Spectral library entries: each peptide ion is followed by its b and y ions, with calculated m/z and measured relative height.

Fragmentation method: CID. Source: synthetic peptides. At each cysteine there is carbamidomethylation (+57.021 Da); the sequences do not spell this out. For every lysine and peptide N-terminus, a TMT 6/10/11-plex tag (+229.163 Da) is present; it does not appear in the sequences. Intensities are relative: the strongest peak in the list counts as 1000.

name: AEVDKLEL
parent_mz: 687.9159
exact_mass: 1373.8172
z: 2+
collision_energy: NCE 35
Mz: [644.345, 622.369, 731.486, 501.305, 557.847, 430.250, 945.582, 846.513, 1074.624, 301.207, 529.318, 1001.603]
rel_int: [1000, 970, 840, 450, 400, 270, 230, 160, 140, 110, 90, 10]
ann: ["b4+", "b7++", "y4+", "b5++", "b6++", "b2+", "y6+", "y5+", "y7+", "b1+", "b3+", "b5+"]

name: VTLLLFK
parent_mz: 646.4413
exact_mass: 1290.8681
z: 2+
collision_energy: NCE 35
Mz: [963.644, 636.428, 523.344, 543.370, 769.539, 656.454, 749.512, 376.276, 329.239, 430.286, 862.596, 916.607, 375.260]
rel_int: [1000, 850, 780, 640, 620, 570, 570, 420, 350, 330, 300, 240, 30]
ann: ["y6+", "y3+", "y2+", "b3+", "b5+", "b4+", "y4+", "y1+", "b1+", "b2+", "y5+", "b6+", "y4++"]

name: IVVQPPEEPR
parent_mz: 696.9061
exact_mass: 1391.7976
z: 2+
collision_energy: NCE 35
Mz: [669.450, 724.362, 272.172, 1050.558, 1121.640, 541.391, 442.323, 951.489, 343.254, 852.421, 992.598, 401.214, 627.310, 766.502, 1218.693, 530.257]
rel_int: [1000, 710, 520, 500, 430, 390, 380, 350, 330, 180, 150, 100, 60, 30, 30, 20]
ann: ["b4+", "y6+", "y2+", "y9+", "b8+", "b3+", "b2+", "y8+", "b1+", "y7+", "b7+", "y3+", "y5+", "b5+", "b9+", "y4+"]

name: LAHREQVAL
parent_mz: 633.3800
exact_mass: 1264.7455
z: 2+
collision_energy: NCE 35
Mz: [567.833, 532.314, 923.506, 482.780, 418.751, 343.254, 852.469, 414.291, 551.350, 559.309, 715.410, 354.229, 707.451, 836.494, 964.553, 1063.621, 203.139, 430.266, 462.257]
rel_int: [1000, 798, 690, 643, 452, 369, 369, 322, 262, 226, 155, 95, 71, 71, 48, 24, 12, 12, 12]
ann: ["b8++", "b7++", "y8+", "b6++", "b5++", "b1+", "y7+", "b2+", "b3+", "y5+", "y6+", "b4++", "b4+", "b5+", "b6+", "b7+", "y2+", "y4+", "y8++"]